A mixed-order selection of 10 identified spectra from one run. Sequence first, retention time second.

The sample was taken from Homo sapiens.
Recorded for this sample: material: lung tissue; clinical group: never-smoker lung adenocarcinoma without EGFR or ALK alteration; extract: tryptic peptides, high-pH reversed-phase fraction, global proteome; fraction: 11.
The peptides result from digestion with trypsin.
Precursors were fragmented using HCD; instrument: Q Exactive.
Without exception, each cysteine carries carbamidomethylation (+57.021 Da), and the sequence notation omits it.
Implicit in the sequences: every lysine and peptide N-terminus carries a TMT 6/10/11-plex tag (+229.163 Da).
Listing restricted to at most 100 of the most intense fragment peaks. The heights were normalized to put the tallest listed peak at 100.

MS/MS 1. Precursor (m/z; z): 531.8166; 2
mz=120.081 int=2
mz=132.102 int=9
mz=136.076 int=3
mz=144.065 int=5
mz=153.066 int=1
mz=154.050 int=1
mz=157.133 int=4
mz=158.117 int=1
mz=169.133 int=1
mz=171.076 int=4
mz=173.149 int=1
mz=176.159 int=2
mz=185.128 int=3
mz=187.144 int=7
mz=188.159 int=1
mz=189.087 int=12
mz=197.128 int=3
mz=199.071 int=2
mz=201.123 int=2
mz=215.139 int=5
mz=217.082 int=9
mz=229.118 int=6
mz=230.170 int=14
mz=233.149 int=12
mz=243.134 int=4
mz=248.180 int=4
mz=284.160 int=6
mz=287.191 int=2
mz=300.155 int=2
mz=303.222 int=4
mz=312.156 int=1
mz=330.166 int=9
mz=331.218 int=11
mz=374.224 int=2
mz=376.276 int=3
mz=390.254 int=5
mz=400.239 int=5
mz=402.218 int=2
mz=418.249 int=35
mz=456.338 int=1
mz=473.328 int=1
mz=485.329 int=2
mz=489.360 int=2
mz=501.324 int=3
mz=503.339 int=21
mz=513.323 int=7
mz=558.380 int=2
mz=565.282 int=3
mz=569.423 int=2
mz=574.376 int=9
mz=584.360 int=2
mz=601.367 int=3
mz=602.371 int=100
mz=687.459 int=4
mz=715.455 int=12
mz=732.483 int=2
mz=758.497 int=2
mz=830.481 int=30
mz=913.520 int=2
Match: TSIAIDTI
Chance of being right: 0.99
Also possible: none
Identified fragments:
602.371 → b4
418.249 → b2
830.481 → b6
503.339 → a3
230.170 → intact tag
715.455 → b5
189.087 → internal DT-CO
233.149 → y2
331.218 → b1
217.082 → internal DT
574.376 → a4
330.166 → y3-H2O
132.102 → y1
513.323 → b3-H2O
229.118 → internal ID
400.239 → b2-H2O
390.254 → a2
215.139 → y2-H2O
687.459 → a5
157.133 → internal IA-CO
303.222 → a1
185.128 → internal IA
199.071 → internal DT-H2O
584.360 → b4-H2O
201.123 → internal SI
300.155 → internal AID
913.520 → b7-H2O
Recorded at 159.6 min

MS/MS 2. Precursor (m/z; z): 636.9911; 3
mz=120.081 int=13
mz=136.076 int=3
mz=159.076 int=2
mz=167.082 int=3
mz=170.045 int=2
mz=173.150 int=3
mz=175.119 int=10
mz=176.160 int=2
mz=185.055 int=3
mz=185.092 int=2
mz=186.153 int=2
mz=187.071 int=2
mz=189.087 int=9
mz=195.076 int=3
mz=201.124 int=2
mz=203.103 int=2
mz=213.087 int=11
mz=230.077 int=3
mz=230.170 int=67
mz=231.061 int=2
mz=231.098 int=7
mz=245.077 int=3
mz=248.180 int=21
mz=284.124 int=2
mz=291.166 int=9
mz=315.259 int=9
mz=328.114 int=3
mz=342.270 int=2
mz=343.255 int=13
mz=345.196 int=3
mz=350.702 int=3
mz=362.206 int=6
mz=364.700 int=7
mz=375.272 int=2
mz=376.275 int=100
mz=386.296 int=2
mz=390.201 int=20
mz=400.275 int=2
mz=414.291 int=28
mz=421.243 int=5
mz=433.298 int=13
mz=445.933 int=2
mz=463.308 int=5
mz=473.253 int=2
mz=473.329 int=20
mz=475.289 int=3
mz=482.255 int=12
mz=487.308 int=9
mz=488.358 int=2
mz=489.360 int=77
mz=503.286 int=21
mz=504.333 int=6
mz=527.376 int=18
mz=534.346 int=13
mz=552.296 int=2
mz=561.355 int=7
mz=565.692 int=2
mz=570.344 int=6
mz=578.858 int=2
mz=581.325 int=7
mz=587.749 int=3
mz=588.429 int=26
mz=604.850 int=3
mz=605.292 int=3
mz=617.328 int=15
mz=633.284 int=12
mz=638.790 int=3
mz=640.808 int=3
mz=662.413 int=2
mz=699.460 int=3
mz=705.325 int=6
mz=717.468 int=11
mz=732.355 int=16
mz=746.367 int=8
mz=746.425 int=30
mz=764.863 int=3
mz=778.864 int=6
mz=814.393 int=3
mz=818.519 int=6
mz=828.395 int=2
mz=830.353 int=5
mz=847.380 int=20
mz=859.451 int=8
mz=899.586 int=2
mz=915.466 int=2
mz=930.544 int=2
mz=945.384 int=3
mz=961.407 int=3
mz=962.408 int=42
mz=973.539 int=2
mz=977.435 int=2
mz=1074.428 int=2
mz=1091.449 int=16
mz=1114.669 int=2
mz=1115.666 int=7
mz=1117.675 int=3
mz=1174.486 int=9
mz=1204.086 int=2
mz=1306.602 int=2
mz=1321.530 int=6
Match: CLNDDDETEVLK
Chance of being right: 0.99
Also possible: none
Identified fragments:
376.275 → y1
489.360 → y2
230.170 → intact tag
962.408 → b6
588.429 → y3
503.286 → b2
847.380 → b5
390.201 → b1
732.355 → b4
1091.449 → b7
617.328 → b3
213.087 → internal ET-H2O
717.468 → y4
1174.486 → b8-H2O
231.098 → internal ET
1321.530 → b9
818.519 → y5
362.206 → a1
830.353 → b5-NH3
475.289 → a2
245.077 → internal DE
945.384 → b6-NH3
230.077 → internal ND
699.460 → y4-H2O
231.061 → internal DD
1074.428 → b7-NH3
203.103 → internal ET-CO
Recorded at 135.8 min

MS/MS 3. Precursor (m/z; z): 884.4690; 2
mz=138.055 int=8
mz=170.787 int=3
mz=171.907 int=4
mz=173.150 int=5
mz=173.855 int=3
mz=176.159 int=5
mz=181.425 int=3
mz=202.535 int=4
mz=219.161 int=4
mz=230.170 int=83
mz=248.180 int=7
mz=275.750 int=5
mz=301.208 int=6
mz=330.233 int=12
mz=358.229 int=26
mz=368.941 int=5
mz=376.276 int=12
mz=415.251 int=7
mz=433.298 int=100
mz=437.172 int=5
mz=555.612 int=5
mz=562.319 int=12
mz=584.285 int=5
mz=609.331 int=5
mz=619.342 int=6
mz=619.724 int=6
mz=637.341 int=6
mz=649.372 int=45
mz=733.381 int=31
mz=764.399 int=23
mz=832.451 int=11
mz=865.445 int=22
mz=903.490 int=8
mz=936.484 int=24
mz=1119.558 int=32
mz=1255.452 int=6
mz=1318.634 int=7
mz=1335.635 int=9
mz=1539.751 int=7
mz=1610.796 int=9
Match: QGFGNVATN[Deamidated]TDGK
Chance of being right: 0.99
Also possible: none
Identified fragments:
433.298 → y2
230.170 → intact tag
649.372 → y4
1119.558 → b9
733.381 → b5
358.229 → b1
936.484 → y7
764.399 → y5
865.445 → y6
330.233 → a1
376.276 → y1
562.319 → b3
832.451 → b6
1335.635 → b11
903.490 → b7
415.251 → b2
619.342 → b4
Recorded at 120.9 min

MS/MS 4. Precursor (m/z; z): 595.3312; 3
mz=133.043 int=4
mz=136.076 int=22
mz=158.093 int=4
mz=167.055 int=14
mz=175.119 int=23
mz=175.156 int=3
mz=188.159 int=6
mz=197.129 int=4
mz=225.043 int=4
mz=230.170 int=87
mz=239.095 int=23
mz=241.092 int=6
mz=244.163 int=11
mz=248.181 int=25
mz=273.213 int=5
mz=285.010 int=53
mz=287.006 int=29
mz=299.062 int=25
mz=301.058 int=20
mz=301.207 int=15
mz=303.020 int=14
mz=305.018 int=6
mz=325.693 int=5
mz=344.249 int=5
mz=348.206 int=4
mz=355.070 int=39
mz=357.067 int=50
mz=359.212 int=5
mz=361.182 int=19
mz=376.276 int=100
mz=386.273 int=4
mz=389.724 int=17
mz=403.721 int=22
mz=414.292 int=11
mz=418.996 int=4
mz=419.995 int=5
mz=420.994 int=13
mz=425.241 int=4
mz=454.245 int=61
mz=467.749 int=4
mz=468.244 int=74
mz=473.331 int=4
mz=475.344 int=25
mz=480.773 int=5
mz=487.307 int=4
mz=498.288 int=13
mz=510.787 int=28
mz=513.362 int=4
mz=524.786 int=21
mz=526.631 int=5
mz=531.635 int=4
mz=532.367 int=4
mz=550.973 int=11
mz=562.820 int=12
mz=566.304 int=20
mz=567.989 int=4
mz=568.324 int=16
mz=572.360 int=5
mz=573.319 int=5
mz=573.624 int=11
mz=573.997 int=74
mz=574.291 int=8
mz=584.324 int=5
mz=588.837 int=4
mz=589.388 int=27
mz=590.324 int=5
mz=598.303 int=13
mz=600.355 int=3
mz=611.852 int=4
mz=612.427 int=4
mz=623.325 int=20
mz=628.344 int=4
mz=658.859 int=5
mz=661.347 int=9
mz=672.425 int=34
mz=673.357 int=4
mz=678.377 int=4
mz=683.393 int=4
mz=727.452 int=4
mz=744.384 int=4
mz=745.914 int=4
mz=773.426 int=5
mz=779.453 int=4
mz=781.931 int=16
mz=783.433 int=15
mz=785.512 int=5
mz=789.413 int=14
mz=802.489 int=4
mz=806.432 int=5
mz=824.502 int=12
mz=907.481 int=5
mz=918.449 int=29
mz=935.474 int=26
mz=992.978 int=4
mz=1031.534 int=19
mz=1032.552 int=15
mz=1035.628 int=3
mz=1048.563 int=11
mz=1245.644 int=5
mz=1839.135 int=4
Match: REYQELM[Oxidation]NVK
Chance of being right: 0.99
Also possible: none
Identified fragments:
376.276 → y1
230.170 → intact tag
573.997 → precursor-CH4SO+++
468.244 → b5++
672.425 → y4-CH4SO
918.449 → b5-NH3
589.388 → y3
935.474 → b5
475.344 → y2
136.076 → imm Y
403.721 → b4++
524.786 → b6++
1031.534 → b6-NH3
789.413 → b4-NH3
498.288 → b2-NH3
598.303 → b7++
1048.563 → b6
661.347 → b3-NH3
785.512 → y5-CH4SO
907.481 → a5
480.773 → y6-H2O++
1245.644 → b8-CH4SO
806.432 → b4
572.360 → y3-NH3
678.377 → b3
386.273 → b1
Recorded at 110.2 min

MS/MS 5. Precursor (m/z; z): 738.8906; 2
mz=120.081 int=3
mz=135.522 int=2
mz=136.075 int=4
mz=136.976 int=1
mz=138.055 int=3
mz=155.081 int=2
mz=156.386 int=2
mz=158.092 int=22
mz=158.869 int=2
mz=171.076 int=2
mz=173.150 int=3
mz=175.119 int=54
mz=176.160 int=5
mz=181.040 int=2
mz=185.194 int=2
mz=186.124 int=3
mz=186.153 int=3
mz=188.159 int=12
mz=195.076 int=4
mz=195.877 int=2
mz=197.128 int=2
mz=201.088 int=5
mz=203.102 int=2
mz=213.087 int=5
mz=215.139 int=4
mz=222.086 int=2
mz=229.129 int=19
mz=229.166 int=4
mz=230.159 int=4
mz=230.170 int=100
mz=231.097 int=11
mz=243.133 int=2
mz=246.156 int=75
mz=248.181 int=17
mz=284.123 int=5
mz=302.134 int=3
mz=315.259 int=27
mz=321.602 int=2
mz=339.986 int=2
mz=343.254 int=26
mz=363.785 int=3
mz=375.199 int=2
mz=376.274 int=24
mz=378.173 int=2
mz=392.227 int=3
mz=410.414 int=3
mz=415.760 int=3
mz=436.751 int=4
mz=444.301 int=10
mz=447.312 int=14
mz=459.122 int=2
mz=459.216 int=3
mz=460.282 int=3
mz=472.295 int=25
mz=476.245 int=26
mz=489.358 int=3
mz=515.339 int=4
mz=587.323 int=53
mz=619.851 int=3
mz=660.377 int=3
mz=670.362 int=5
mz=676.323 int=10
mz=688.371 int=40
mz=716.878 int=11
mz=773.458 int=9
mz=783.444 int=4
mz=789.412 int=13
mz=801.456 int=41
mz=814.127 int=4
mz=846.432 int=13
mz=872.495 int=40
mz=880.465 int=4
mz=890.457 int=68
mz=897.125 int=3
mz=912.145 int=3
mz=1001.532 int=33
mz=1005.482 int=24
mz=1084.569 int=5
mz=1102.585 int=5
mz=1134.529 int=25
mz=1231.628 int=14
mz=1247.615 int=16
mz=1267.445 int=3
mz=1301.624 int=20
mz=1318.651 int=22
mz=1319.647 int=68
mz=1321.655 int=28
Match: LEDTLAETEAR
Chance of being right: 0.99
Also possible: none
Identified fragments:
230.170 → intact tag
246.156 → y2
890.457 → y8
175.119 → y1
587.323 → b3
801.456 → b5
688.371 → b4
872.495 → b6
1001.532 → b7
315.259 → a1
476.245 → y4
343.254 → b1
472.295 → b2
1134.529 → y10
1005.482 → y9
158.092 → y1-NH3
229.129 → y2-NH3
1231.628 → b9
789.412 → y7
231.097 → internal ET
676.323 → y6
444.301 → a2
773.458 → a5
670.362 → b4-H2O
1102.585 → b8
1084.569 → b8-H2O
201.088 → internal AE
213.087 → internal ET-H2O
284.123 → internal AET-H2O
783.444 → b5-H2O
215.139 → internal TL
302.134 → internal AET
459.216 → y4-NH3
660.377 → a4
375.199 → y3
203.102 → internal ET-CO
197.128 → internal TL-H2O
Recorded at 133.4 min

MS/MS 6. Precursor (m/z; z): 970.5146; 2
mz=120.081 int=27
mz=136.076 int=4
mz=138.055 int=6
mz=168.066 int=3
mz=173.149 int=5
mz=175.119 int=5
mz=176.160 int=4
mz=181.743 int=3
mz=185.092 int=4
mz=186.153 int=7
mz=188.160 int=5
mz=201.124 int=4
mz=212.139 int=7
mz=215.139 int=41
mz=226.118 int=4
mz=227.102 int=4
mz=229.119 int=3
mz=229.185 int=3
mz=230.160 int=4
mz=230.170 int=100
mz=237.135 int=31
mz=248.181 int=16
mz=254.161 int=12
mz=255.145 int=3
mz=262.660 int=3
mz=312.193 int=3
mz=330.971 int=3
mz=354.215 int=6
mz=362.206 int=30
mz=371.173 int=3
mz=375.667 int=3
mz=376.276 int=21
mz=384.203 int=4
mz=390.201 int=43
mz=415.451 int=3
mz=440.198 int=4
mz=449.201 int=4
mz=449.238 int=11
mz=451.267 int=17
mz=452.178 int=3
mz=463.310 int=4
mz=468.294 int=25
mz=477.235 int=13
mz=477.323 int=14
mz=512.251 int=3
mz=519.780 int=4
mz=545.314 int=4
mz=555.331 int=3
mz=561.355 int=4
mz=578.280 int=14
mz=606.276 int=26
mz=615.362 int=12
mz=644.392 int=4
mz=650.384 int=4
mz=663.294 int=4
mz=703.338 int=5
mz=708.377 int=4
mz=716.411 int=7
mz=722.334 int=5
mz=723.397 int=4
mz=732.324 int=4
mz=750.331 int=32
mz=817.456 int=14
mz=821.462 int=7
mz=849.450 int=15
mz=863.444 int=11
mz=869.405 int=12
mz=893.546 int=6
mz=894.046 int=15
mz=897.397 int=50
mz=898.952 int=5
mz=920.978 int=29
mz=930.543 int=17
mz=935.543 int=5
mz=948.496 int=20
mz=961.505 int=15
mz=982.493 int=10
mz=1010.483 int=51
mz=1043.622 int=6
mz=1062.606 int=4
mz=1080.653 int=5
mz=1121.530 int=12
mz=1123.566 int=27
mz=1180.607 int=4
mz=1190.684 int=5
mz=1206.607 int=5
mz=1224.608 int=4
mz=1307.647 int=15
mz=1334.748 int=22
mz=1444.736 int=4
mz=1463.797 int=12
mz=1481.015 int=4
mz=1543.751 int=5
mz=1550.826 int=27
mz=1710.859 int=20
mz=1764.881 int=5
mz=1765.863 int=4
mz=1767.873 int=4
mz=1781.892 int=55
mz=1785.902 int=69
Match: CSEGSFLLTTFPRPV
Chance of being right: 0.99
Also possible: none
Identified fragments:
230.170 → intact tag
1010.483 → b7
897.397 → b6
390.201 → b1
215.139 → y2
750.331 → b5
362.206 → a1
1550.826 → y14
120.081 → imm F
1123.566 → b8
606.276 → b3
468.294 → y4
1334.748 → y12
451.267 → y4-NH3
930.543 → y8
1307.647 → b10-H2O
961.505 → precursor-H2O++
578.280 → a3
817.456 → y7
477.235 → b2
869.405 → a6
254.161 → internal PR
615.362 → y5
1463.797 → y13
449.238 → a2
863.444 → b13++
982.493 → a7
716.411 → y6
1043.622 → y9
354.215 → y3-NH3
1206.607 → b9-H2O
1190.684 → y10
722.334 → a5
1224.608 → b9
663.294 → b4
723.397 → y13-H2O++
732.324 → b5-H2O
Recorded at 167.2 min

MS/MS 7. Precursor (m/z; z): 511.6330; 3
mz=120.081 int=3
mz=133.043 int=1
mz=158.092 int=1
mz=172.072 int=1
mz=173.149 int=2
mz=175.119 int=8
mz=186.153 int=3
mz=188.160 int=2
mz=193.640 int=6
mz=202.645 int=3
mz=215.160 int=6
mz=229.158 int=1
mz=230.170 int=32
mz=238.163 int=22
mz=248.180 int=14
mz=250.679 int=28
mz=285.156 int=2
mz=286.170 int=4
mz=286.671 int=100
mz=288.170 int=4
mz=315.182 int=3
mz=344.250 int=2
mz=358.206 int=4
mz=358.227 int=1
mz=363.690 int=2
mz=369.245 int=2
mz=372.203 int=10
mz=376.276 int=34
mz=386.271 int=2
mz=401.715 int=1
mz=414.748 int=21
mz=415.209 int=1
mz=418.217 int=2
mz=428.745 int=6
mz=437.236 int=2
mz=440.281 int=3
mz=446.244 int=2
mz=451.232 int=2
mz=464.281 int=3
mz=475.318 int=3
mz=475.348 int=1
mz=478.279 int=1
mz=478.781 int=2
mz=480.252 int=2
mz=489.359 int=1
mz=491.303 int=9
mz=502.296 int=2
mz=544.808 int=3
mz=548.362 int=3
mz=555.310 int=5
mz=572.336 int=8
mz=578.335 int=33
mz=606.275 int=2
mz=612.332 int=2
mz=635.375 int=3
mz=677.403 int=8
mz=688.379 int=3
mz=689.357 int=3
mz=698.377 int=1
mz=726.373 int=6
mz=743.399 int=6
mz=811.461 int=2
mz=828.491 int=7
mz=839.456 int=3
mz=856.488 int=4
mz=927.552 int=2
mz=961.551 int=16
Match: RAN[Deamidated]GNLVSDK
Chance of being right: 0.99
Also possible: none
Identified fragments:
286.671 → b3++
376.276 → y1
578.335 → y3
230.170 → intact tag
961.551 → y7
372.203 → b5++
491.303 → y2
677.403 → y4
572.336 → b3
828.491 → a6
193.640 → b1++
428.745 → b6++
743.399 → b5
726.373 → b5-NH3
555.310 → b3-NH3
856.488 → b6
315.182 → b4++
440.281 → b2-NH3
839.456 → b6-NH3
363.690 → b5-NH3++
612.332 → b4-NH3
285.156 → internal GNL
386.271 → b1
229.158 → b2++
478.279 → b7++
172.072 → internal GN
Recorded at 96.1 min

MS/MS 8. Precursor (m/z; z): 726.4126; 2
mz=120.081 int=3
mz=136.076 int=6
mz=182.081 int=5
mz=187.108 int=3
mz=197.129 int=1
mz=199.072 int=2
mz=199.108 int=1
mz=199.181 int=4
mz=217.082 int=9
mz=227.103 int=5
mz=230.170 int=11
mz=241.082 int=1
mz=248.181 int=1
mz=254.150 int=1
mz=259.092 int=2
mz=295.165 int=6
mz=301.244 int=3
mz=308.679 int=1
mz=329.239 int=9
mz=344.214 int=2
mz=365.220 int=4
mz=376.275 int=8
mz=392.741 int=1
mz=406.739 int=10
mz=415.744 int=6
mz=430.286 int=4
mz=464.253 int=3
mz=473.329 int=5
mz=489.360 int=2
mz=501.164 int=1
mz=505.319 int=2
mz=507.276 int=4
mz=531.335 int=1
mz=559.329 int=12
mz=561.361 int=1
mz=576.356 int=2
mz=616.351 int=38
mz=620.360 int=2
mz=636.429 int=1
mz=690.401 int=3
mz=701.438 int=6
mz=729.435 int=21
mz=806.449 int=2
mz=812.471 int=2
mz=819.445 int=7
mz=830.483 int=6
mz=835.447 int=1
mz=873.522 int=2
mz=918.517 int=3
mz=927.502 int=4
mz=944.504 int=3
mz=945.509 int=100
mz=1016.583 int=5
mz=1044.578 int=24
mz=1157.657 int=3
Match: VTEGLTDVILY
Chance of being right: 0.99
Also possible: none
Identified fragments:
945.509 → b7
616.351 → b4
1044.578 → b8
729.435 → b5
559.329 → b3
230.170 → intact tag
329.239 → b1
217.082 → internal TD
830.483 → b6
295.165 → y2
136.076 → imm Y
701.438 → a5
1016.583 → a8
182.081 → y1
927.502 → b7-H2O
430.286 → b2
1157.657 → b9
301.244 → a1
812.471 → b6-H2O
199.072 → internal TD-H2O
531.335 → a3
Recorded at 178.4 min

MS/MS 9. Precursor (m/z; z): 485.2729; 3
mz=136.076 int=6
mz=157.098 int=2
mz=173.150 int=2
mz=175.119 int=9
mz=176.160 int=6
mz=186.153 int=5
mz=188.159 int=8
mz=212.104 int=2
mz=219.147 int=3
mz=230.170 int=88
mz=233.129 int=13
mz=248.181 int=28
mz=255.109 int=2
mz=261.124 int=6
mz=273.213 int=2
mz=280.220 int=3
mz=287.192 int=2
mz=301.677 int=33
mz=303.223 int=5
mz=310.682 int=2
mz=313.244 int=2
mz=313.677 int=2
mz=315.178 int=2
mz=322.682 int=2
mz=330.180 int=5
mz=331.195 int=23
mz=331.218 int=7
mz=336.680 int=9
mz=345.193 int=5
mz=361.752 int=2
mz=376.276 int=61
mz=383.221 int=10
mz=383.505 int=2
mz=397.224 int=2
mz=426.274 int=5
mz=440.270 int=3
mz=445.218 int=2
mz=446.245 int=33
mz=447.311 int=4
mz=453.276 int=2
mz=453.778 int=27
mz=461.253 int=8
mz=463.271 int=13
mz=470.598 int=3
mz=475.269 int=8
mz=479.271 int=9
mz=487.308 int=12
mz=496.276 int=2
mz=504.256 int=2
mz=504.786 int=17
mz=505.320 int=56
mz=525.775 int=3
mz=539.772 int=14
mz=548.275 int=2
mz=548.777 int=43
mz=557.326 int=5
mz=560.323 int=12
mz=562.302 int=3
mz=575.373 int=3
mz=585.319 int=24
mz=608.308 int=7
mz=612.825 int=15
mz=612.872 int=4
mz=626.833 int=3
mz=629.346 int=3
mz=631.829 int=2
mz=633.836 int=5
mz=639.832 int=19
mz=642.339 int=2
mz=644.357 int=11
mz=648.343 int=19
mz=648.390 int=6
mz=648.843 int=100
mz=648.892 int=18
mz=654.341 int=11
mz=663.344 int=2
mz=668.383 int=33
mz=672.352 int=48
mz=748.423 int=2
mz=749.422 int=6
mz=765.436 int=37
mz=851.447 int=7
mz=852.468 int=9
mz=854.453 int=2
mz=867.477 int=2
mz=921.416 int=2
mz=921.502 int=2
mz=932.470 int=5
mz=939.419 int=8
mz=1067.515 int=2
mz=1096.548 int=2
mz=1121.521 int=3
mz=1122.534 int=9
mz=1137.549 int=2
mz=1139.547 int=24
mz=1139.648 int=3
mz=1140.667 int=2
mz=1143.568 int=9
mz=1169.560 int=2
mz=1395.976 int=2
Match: TDRSPYEK
Chance of being right: 0.99
Also possible: none
Identified fragments:
230.170 → intact tag
376.276 → y1
505.320 → y2
672.352 → b4-NH3
765.436 → y4
301.677 → b3++
668.383 → y3
446.245 → b2
585.319 → b3-NH3
504.786 → y6++
539.772 → b7++
487.308 → y2-H2O
383.221 → y4++
852.468 → y5
336.680 → b4-NH3++
479.271 → precursor-H2O+++
331.218 → b1
136.076 → imm Y
932.470 → b6-NH3
345.193 → b4++
303.223 → a1
562.302 → y7++
496.276 → y6-NH3++
504.256 → internal RSPY
Recorded at 86.7 min

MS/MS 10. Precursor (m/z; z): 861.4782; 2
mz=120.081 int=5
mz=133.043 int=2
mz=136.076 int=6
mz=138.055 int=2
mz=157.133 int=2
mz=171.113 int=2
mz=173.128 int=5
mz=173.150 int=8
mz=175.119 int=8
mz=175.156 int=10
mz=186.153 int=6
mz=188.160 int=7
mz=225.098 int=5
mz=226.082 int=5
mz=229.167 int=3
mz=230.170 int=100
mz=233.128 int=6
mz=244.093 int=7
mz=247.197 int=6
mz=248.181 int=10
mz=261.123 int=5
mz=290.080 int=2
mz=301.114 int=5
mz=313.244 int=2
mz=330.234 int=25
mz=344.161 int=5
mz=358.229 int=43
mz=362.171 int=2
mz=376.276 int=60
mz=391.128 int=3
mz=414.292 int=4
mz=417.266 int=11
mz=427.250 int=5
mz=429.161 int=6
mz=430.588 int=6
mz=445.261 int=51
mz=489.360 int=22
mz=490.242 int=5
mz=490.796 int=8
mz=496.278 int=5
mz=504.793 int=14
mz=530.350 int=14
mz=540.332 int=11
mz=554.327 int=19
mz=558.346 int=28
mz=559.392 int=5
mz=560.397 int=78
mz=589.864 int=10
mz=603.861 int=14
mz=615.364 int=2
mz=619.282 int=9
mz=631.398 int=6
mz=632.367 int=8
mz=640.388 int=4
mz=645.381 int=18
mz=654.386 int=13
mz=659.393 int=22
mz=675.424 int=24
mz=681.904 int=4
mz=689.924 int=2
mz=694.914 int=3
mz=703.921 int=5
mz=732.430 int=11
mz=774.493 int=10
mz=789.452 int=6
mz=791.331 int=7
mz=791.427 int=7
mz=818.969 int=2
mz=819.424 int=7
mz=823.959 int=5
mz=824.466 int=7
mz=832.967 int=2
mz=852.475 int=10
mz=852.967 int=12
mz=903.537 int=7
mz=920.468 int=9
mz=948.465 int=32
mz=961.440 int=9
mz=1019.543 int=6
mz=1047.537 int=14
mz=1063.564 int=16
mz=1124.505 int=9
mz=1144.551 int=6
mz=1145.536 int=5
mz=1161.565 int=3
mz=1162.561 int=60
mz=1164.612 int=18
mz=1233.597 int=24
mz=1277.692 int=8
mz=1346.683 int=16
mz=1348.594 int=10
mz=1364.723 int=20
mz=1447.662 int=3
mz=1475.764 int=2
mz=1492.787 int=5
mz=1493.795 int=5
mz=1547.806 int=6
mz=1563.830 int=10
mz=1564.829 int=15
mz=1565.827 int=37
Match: QSLTCEVDALK
Chance of being right: 0.99
Also possible: none
Identified fragments:
230.170 → intact tag
560.397 → y3
376.276 → y1
1162.561 → b8
445.261 → b2
358.229 → b1
948.465 → b6
558.346 → b3
330.234 → a1
675.424 → y4
1233.597 → b9
489.360 → y2
659.393 → b4
1364.723 → y10
1164.612 → y8
1346.683 → b10
1063.564 → y7
530.350 → a3
1047.537 → b7
852.967 → precursor-NH3++
540.332 → b3-H2O
417.266 → a2
852.475 → precursor-H2O++
774.493 → y5
920.468 → a6
1277.692 → y9
903.537 → y6
819.424 → b5
791.427 → a5
631.398 → a4
1019.543 → a7
1144.551 → b8-H2O
427.250 → b2-H2O
1145.536 → b8-NH3
391.128 → internal TCE
133.043 → imm C(cam)
290.080 → internal CE
Recorded at 146.2 min